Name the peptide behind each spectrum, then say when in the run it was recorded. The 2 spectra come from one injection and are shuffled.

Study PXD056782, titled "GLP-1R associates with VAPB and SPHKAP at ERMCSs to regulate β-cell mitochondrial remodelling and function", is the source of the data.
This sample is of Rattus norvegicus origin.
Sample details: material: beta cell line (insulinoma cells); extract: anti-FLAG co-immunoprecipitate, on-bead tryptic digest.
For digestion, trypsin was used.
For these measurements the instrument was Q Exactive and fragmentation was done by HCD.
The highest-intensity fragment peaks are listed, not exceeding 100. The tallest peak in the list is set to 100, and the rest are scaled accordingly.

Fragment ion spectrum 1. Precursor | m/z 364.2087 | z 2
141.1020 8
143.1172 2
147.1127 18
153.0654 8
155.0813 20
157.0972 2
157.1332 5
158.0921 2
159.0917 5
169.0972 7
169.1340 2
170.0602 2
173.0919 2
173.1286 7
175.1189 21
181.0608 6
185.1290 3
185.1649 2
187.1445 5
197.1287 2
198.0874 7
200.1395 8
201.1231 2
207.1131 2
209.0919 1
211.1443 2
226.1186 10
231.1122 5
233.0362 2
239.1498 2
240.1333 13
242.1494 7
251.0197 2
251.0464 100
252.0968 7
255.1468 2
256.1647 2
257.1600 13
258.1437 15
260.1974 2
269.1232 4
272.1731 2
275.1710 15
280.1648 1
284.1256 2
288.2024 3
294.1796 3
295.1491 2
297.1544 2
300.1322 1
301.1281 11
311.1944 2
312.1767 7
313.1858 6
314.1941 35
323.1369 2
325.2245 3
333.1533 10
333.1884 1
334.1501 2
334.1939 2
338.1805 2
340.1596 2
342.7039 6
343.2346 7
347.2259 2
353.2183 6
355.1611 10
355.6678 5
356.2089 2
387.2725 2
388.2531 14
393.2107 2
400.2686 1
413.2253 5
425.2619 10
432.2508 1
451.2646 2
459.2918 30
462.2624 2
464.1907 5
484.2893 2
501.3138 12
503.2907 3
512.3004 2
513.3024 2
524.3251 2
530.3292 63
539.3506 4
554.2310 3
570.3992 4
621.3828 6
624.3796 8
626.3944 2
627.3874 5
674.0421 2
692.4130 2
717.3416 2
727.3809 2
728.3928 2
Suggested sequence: [+43.0058]-GPAAIQK
Estimated confidence: highly likely
Ion assignments: {"147.1127": "y1", "198.0874": "b2", "240.1333": "internal PAA", "256.1647": "internal AAI", "257.1600": "y2-18", "258.1437": "y2-17", "269.1232": "b3", "275.1710": "y2", "313.1858": "internal AIQ", "314.1941": "y6^2", "340.1596": "b4", "353.2183": "internal PAAI", "388.2531": "y3", "459.2918": "y4", "513.3024": "y5-17", "530.3292": "y5", "627.3874": "y6"}
Eluted at 48.3 min

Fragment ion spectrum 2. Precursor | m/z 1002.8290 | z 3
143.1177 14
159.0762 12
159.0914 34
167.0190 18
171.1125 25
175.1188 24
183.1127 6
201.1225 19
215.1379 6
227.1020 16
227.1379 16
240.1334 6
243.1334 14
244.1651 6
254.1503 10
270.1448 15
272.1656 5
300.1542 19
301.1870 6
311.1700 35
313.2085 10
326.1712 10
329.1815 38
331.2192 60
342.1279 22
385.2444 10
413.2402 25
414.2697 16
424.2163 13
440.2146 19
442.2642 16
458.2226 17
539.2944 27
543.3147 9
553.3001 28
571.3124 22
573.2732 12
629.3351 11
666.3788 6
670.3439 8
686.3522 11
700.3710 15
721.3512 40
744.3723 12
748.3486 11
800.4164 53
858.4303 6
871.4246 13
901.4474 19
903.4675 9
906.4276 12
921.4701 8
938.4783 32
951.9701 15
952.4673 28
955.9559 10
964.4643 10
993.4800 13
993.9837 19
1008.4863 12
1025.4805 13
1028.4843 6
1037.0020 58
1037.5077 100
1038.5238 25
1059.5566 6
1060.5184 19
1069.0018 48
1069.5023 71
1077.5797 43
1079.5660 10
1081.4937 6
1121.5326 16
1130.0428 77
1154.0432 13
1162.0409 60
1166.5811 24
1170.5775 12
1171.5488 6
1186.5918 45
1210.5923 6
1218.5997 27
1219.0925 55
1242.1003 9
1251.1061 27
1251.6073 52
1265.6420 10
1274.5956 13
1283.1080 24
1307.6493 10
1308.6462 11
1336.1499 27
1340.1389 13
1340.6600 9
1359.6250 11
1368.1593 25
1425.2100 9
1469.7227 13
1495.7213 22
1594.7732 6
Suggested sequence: SAIGLELWSM[+15.9949]TSDIFFDNFIISGDRR
Estimated confidence: almost certain
Ion assignments: {"159.0762": "b2", "159.0914": "imm(W)", "175.1188": "y1", "243.1334": "y4-18^2", "244.1651": "a3", "254.1503": "b3-18", "300.1542": "internal GLE", "301.1870": "a4", "311.1700": "b4-18", "313.2085": "y2-18", "329.1815": "b4", "331.2192": "y2", "413.2402": "internal IGLE", "414.2697": "a5", "442.2642": "b5", "539.2944": "y9^2", "543.3147": "a6", "553.3001": "b6-18", "571.3124": "b6", "573.2732": "y5-17", "666.3788": "b7-18", "670.3439": "y11^2", "686.3522": "y6-17", "800.4164": "y13^2", "901.4474": "y15^2", "951.9701": "y16^2", "952.4673": "y16^2 13C", "1025.4805": "y17^2", "1037.0020": "y18-64^2", "1037.5077": "y18-64^2 13C", "1059.5566": "y9-18", "1069.0018": "y18^2", "1069.5023": "y18^2 13C", "1077.5797": "y9", "1130.0428": "y19-64^2", "1162.0409": "y19^2", "1251.1061": "y21-64^2", "1251.6073": "y21-64^2 13C", "1274.5956": "b12-18", "1283.1080": "y21^2", "1368.1593": "y23^2", "1469.7227": "y12-17"}
Eluted at 111.0 min